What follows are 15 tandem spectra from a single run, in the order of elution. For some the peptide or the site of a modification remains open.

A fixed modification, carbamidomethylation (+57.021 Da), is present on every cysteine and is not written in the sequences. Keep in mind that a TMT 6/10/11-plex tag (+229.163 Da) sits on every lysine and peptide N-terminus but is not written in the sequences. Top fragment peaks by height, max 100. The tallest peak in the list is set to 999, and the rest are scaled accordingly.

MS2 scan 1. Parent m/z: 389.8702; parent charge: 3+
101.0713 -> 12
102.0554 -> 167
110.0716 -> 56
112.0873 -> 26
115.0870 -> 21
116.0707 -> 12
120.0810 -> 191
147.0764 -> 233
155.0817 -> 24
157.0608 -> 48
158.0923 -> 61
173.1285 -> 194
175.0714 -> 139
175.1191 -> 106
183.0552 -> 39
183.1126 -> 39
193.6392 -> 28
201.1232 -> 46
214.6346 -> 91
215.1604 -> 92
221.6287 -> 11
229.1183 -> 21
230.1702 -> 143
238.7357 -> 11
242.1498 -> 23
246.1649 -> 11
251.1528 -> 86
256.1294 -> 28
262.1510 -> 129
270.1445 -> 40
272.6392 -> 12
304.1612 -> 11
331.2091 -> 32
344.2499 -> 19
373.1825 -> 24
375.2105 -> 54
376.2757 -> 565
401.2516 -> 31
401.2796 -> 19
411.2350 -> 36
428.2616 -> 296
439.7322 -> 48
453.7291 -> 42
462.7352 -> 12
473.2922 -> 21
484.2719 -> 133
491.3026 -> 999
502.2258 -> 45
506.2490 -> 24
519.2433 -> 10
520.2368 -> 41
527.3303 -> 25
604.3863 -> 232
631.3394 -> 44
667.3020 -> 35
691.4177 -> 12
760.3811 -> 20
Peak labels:
* 175.1191 = y1 +R
* 262.1510 = y2 +S
* 520.2368 = y4 +EE
* 667.3020 = y5 +F
* 193.6392 = b1 2+ +R
* 251.1528 = b2 2+ +D
* 453.7291 = b5 2+ +FEE
* 158.0923 = y1-NH3
* 373.1825 = y3-H2O
* 502.2258 = y4-H2O
* 484.2719 = b2-NH3
* 242.1498 = b2-H2O 2+
* 631.3394 = b3-NH3
* 760.3811 = b4-NH3
* 102.0554 = immonium E
* 112.0873 = immonium R-NH3
* 120.0810 = immonium F
* 230.1702 = tag ion
Peptide candidates:
  RDFEESR (85%)
Theoretical neutral mass: 1166.5883 Da; Error: +0.4 ppm; Explained intensity: 27%; Source protein: Lasp-2 (Nebl, A6JM82)

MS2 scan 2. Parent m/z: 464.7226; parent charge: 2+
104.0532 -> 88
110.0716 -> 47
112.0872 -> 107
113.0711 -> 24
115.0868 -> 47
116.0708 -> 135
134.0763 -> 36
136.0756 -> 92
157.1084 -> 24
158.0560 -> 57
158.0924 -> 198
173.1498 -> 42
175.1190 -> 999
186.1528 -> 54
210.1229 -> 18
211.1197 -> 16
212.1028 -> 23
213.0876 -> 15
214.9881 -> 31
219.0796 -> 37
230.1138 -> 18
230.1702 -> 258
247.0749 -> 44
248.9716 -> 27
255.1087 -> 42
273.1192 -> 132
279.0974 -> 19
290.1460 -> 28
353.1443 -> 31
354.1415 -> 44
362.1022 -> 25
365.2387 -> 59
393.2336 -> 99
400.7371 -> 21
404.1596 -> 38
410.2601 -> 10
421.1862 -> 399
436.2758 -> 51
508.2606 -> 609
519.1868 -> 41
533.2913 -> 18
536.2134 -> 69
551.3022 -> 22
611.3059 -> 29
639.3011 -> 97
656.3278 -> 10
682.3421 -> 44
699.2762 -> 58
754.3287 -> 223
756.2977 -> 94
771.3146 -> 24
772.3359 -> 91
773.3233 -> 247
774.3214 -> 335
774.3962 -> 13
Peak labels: no assignments
Peptide candidates: unassigned

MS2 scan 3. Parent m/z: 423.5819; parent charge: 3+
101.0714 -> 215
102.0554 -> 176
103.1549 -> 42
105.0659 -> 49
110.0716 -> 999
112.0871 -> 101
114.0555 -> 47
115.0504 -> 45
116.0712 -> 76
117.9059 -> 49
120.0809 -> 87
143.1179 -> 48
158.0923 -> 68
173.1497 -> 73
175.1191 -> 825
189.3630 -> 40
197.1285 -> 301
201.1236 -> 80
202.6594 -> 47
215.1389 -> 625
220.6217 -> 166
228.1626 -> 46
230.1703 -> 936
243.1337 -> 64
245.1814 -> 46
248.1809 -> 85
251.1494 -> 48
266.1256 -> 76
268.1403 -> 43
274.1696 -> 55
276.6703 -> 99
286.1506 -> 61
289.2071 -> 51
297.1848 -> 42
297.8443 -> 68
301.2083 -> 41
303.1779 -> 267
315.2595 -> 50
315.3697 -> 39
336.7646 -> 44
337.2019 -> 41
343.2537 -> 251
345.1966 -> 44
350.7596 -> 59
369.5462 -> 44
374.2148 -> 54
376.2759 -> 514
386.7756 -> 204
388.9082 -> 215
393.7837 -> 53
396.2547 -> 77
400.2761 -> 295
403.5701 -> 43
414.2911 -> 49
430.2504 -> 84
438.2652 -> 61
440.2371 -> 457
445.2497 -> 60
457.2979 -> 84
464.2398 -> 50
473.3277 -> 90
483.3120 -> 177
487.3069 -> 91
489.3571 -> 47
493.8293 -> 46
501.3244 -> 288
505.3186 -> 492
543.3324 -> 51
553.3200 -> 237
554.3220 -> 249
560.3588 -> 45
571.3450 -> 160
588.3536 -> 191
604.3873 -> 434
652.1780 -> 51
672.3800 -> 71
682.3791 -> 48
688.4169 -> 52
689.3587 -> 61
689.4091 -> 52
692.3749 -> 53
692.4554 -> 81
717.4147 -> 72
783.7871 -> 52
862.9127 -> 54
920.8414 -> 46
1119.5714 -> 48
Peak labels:
* 175.1191 = y1 +R
* 303.1779 = y2 +Q
* 440.2371 = y3 +H
* 220.6217 = y3 2+
* 553.3200 = y4 +L
* 343.2537 = b1 +L
* 400.2761 = b2 +G
* 501.3244 = b3 +T
* 588.3536 = b4 +S
* 158.0923 = y1-NH3
* 286.1506 = y2-NH3
* 483.3120 = b3-H2O
* 315.2595 = a1
* 473.3277 = a3
* 560.3588 = a4
* 101.0714 = immonium Q
* 110.0716 = immonium H
* 112.0871 = immonium R-NH3
* 230.1703 = tag ion
Peptide candidates:
  LGTSQLHQR (95%)
Theoretical neutral mass: 1267.7200 Da; Error: +3.1 ppm; Explained intensity: 46%; Source protein: Coiled-coil domain-containing protein 93 (Ccdc93, Q5BJT7)

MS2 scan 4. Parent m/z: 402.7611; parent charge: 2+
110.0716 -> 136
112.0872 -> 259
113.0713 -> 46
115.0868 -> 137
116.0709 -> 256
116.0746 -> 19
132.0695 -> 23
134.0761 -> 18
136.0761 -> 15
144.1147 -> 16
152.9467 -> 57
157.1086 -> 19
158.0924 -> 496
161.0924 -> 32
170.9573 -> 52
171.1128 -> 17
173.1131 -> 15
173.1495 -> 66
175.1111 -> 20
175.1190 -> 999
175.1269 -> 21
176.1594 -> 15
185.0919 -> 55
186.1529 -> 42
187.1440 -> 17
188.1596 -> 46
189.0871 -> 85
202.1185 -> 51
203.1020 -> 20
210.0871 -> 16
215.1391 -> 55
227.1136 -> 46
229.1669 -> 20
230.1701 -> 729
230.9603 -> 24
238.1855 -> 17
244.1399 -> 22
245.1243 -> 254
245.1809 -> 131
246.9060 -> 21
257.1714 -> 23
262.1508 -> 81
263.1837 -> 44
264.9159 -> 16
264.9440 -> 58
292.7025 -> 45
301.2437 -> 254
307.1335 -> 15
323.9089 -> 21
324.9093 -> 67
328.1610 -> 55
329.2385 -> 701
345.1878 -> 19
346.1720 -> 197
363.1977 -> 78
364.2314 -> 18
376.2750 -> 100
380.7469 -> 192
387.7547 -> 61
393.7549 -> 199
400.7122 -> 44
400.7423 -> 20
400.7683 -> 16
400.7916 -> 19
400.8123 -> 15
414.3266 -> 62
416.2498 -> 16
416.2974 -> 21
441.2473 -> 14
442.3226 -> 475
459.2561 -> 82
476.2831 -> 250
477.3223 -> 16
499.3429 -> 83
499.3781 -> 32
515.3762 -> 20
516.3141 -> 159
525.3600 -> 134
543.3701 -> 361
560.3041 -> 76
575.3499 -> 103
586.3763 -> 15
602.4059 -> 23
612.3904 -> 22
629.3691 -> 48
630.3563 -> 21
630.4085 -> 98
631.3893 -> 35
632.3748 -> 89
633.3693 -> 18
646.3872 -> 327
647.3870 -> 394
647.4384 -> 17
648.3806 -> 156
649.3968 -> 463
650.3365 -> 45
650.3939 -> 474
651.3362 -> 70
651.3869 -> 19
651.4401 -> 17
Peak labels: no assignments
Peptide candidates: not identified

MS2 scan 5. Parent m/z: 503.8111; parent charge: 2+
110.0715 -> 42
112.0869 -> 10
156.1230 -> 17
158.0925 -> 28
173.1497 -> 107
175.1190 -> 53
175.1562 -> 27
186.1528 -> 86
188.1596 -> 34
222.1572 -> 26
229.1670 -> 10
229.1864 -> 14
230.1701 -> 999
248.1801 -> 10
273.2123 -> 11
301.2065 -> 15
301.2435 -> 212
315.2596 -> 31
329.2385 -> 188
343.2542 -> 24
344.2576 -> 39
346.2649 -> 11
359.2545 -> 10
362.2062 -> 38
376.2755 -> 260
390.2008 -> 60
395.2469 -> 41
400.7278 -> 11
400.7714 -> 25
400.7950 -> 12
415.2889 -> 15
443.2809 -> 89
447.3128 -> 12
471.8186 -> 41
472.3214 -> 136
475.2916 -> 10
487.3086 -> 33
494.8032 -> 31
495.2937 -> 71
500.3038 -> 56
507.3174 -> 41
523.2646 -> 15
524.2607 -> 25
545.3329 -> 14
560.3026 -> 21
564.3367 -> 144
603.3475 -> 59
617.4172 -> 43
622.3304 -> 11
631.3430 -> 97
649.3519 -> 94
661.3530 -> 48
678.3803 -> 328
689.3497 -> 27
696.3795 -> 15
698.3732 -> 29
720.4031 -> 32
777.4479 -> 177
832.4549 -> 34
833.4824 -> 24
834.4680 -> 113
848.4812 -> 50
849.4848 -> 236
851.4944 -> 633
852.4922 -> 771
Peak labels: no assignments
Peptide candidates: unidentified

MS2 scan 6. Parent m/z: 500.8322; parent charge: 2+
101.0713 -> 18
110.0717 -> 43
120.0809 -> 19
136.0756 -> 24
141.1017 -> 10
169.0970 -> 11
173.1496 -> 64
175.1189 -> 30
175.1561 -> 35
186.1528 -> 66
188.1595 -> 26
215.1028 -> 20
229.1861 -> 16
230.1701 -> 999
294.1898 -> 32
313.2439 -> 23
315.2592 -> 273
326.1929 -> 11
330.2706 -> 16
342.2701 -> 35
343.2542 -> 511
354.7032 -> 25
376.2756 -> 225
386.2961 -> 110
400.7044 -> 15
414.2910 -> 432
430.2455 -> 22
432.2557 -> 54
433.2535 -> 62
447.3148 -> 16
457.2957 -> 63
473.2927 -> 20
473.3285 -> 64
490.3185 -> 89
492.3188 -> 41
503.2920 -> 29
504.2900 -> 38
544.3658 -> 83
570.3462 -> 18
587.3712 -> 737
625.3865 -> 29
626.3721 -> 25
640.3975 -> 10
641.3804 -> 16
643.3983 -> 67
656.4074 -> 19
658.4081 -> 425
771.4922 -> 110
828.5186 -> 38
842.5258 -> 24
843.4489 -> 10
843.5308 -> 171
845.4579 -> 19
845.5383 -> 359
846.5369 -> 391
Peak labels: no assignments
Peptide candidates: no confident match

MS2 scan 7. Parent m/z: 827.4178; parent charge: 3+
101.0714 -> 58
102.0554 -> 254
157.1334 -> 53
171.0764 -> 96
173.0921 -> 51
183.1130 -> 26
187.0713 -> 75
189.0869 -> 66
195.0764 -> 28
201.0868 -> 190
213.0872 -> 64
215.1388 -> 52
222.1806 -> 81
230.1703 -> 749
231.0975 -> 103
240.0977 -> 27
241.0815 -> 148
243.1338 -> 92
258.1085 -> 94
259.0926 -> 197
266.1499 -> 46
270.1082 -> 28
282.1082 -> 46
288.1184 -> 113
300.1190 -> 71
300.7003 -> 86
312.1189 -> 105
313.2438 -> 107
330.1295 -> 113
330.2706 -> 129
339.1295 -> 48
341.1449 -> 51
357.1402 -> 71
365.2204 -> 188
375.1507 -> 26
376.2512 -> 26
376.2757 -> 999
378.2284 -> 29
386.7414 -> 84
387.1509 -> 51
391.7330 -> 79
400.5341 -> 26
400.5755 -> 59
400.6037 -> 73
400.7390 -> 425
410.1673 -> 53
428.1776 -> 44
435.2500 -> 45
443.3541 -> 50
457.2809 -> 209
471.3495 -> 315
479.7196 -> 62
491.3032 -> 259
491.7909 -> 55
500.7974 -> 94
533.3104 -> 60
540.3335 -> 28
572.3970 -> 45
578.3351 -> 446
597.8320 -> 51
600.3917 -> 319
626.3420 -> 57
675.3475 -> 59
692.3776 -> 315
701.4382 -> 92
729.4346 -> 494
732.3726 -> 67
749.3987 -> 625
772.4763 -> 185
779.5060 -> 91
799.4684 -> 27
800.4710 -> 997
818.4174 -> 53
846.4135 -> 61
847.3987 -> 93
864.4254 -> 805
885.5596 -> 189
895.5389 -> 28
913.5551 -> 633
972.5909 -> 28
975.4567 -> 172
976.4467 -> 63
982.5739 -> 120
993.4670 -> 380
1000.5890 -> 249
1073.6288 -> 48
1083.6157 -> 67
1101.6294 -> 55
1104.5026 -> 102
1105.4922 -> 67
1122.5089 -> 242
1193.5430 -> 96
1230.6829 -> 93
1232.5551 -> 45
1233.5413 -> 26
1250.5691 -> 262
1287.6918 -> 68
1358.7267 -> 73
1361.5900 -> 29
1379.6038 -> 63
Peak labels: no assignments
Peptide candidates: no reliable match

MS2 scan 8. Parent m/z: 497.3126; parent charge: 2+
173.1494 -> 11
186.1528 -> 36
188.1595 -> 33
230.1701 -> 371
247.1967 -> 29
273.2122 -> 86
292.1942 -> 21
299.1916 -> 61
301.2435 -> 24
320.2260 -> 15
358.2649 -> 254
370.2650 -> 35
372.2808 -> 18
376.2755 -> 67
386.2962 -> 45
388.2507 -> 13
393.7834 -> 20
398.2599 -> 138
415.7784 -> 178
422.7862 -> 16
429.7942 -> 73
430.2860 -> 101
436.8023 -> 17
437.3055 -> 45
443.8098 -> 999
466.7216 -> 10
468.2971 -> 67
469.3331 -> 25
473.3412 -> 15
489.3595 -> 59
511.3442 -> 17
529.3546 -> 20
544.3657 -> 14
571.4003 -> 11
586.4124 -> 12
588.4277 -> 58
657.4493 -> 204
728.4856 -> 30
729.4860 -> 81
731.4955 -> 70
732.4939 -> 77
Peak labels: no assignments
Peptide candidates: unassigned

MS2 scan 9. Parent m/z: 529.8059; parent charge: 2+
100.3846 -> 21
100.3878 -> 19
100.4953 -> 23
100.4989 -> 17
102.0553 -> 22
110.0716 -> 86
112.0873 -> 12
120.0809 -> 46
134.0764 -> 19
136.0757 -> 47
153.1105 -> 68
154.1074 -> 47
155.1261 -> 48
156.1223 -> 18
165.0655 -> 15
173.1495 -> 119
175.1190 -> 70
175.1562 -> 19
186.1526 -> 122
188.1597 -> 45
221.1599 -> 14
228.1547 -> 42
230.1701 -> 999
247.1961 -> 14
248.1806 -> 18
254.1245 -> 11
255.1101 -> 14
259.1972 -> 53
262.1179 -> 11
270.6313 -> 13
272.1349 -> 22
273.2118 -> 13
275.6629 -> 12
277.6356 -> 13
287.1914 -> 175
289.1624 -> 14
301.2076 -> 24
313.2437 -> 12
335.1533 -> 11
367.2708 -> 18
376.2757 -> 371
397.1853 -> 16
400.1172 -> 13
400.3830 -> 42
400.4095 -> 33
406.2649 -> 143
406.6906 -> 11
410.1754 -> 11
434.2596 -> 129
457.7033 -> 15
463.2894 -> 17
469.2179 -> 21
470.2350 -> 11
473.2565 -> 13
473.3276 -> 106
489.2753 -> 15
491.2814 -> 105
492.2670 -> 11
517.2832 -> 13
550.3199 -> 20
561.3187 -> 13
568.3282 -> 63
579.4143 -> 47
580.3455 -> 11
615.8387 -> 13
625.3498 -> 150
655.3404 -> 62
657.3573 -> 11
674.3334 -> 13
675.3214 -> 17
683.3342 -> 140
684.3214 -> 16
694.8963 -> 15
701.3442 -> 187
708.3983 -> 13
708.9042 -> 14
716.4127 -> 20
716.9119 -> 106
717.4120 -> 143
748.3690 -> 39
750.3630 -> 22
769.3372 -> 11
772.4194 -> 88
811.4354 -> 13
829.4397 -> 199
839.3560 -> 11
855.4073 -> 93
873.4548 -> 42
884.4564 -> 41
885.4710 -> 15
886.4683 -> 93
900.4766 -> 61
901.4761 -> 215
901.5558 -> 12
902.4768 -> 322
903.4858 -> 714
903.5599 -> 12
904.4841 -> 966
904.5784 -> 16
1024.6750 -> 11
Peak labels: no assignments
Peptide candidates: not identified

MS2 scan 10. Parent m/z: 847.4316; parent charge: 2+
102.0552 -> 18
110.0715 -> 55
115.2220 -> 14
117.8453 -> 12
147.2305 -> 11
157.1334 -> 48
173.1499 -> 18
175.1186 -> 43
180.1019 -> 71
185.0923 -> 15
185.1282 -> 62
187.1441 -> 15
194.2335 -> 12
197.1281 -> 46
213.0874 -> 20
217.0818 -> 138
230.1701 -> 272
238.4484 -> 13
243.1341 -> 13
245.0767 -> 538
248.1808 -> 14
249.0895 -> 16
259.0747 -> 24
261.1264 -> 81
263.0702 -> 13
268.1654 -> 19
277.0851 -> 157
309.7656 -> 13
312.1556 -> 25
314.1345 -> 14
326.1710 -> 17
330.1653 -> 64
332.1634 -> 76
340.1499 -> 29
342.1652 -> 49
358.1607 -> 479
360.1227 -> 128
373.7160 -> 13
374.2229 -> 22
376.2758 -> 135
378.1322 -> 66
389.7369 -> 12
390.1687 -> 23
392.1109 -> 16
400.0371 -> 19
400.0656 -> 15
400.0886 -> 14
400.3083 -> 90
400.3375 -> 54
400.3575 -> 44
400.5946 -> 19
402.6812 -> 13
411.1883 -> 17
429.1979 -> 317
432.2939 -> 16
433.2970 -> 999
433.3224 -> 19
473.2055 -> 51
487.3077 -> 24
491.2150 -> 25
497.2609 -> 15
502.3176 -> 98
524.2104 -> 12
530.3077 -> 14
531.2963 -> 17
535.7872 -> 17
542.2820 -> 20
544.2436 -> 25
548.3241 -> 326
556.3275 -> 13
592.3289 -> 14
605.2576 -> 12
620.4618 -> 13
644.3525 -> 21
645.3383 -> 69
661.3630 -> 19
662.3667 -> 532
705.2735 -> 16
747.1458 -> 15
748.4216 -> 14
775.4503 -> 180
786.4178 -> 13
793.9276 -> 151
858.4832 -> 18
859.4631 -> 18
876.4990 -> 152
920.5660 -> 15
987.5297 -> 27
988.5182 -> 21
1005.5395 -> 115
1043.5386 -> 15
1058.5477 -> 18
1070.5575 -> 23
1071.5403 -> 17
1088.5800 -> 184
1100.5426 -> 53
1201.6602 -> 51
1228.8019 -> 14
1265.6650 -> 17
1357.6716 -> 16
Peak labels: no assignments
Peptide candidates: unassigned

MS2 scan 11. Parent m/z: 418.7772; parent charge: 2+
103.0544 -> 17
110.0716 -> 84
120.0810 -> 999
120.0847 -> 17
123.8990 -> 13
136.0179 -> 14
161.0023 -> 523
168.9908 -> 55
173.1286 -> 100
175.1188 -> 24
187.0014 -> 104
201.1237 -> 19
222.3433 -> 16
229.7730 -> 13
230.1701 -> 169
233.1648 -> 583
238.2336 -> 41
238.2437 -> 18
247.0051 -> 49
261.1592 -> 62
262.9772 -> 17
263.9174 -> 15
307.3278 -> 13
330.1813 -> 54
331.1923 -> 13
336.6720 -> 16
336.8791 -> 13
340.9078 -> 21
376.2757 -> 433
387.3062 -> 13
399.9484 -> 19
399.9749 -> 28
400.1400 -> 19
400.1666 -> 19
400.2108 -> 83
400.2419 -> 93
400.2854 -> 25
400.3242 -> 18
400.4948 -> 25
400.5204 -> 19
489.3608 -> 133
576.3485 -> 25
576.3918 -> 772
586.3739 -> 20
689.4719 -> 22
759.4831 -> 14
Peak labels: no assignments
Peptide candidates: unassigned

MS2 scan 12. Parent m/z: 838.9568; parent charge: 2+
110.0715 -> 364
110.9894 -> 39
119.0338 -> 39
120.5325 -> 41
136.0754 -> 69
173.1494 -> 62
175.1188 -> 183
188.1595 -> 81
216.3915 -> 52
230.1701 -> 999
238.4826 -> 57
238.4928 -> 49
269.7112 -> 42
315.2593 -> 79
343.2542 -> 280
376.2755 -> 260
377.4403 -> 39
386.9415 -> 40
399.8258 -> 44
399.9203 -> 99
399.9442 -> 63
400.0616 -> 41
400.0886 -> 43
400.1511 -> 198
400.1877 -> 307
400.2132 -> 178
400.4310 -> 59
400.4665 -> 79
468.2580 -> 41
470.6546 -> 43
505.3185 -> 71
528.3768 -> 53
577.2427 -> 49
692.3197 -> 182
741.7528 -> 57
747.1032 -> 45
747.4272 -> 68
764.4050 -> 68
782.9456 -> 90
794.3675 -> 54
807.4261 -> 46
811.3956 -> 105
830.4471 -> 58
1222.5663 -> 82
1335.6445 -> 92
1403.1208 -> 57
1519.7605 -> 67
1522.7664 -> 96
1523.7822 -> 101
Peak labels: no assignments
Peptide candidates: none found

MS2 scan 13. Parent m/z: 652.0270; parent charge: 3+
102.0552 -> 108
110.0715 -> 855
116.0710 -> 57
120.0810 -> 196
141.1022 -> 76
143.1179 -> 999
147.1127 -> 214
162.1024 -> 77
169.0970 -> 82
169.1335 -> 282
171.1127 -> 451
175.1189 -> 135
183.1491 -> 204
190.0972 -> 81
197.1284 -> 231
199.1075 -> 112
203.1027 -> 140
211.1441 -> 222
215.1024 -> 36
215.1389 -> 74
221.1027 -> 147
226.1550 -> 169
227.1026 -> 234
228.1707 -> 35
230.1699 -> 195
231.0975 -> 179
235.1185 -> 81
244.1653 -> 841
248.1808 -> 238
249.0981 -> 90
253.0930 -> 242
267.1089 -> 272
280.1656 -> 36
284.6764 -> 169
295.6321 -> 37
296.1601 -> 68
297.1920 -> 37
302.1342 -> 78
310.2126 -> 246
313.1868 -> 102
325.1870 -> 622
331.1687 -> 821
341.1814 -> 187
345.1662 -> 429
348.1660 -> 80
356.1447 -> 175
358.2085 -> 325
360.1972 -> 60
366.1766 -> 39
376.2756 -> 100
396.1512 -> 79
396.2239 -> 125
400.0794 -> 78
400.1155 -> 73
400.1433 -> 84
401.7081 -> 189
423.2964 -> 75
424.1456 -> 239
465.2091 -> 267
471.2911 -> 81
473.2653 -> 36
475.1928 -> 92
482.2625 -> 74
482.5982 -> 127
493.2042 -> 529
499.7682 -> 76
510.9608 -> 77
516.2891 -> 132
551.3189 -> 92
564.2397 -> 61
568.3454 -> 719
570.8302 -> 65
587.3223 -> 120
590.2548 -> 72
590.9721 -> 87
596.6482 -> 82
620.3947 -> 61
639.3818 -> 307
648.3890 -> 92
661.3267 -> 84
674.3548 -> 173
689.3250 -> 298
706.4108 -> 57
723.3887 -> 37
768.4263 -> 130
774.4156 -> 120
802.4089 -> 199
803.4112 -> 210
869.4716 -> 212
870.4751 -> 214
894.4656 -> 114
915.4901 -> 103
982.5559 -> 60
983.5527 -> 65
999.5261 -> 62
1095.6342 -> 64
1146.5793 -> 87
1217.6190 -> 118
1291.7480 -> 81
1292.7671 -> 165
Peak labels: no assignments
Peptide candidates: none found

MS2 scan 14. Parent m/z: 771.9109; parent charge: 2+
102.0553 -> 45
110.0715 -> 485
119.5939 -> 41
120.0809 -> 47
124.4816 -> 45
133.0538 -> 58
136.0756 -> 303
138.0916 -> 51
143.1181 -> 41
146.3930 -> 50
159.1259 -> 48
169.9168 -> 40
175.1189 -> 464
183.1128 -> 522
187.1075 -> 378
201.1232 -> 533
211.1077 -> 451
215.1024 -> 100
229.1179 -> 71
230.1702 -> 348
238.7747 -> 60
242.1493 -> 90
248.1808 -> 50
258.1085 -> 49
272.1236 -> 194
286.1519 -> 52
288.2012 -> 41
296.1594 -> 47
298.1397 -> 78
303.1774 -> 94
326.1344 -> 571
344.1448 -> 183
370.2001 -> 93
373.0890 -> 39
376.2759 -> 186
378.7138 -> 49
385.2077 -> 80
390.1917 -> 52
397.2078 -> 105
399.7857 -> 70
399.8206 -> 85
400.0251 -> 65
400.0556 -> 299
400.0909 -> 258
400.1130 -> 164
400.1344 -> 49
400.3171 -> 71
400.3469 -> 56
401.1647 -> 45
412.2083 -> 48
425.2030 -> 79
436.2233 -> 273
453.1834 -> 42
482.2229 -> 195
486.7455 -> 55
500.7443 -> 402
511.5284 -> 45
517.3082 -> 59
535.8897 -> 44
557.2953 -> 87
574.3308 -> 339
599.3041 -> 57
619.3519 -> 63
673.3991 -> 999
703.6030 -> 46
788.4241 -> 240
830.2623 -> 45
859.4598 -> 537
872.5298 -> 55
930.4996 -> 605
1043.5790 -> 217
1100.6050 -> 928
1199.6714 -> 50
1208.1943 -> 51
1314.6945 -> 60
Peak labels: no assignments
Peptide candidates: no peptide assigned

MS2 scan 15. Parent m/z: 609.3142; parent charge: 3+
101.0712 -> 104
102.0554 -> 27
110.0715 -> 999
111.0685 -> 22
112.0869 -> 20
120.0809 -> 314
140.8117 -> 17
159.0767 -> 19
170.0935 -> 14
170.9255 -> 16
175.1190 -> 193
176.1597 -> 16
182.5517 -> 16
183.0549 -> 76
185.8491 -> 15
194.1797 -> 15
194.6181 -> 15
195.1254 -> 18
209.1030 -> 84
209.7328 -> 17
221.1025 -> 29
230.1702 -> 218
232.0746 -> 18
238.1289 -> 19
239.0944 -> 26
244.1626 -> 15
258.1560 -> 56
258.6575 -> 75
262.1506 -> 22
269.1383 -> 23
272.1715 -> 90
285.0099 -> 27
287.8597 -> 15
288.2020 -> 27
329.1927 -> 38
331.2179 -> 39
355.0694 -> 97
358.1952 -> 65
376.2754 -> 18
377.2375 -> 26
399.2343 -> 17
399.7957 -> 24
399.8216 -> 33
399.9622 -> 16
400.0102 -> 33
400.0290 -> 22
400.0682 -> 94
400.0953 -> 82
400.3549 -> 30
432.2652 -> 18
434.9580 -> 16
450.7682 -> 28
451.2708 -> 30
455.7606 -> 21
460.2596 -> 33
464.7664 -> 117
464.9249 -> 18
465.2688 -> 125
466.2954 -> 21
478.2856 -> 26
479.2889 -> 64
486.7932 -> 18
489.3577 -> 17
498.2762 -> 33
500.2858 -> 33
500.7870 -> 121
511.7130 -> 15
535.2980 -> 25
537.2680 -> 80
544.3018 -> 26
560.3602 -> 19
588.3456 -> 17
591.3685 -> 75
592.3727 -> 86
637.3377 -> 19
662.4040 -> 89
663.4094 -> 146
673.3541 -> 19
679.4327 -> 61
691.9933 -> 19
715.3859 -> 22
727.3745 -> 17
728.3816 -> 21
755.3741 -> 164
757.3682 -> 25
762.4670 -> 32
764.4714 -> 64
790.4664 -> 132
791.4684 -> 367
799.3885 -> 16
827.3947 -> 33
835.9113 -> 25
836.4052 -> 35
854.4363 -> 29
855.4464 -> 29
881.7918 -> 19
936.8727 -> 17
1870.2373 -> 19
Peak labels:
* 175.1190 = y1 +R
* 272.1715 = y2 +P
* 258.1560 = y4 2+ +SR
* 715.3859 = y6 +AE
* 358.1952 = y6 2+
* 377.2375 = b1 +F
* 537.2680 = b2 +C
* 755.3741 = b4 +AF
* 854.4363 = b5 +V
* 498.2762 = y4-NH3
* 827.3947 = y7-NH3
* 727.3745 = a4
* 101.0712 = immonium Q
* 102.0554 = immonium E
* 112.0869 = immonium R-NH3
* 120.0809 = immonium F
* 230.1702 = tag ion
* 855.4464 = b5 M+1
Peptide candidates:
  FCAFVQEAESRPR (85%)
Theoretical neutral mass: 1824.9144 Da; Error: +3.5 ppm; Explained intensity: 26%; Source protein: Rho guanine nucleotide exchange factor 1 (Arhgef1, Q9Z1I6)

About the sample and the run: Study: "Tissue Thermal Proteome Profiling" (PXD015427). Material from Rattus norvegicus was analysed. Digestion was done with trypsin. Instrument: Q Exactive (fragmentation by HCD).